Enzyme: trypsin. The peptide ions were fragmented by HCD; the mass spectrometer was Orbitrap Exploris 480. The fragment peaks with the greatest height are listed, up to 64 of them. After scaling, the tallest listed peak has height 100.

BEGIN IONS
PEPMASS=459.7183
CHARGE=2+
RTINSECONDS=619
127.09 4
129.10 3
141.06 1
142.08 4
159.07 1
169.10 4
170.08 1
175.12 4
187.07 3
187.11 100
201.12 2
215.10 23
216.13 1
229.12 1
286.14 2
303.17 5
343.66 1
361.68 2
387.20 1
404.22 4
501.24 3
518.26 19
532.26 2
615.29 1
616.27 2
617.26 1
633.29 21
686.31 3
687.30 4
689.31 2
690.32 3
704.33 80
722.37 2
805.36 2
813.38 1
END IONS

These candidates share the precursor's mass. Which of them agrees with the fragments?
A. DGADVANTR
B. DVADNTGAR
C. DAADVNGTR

B, peptide DVADNTGAR.

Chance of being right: 99%
Explained peaks: 175.12 = y1 | 303.17 = y3 | 404.22 = y4 | 518.26 = y5 | 633.29 = y6 | 704.33 = y7 | 215.10 = b2 | 286.14 = b3 | 387.20 = y4-NH3 | 501.24 = y5-NH3 | 616.27 = y6-NH3 | 686.31 = y7-H2O | 687.30 = y7-NH3 | 343.66 = y7-H2O++ | 187.11 = a2 | 141.06 = internal TG-H2O | 159.07 = internal TG | 187.07 = internal AD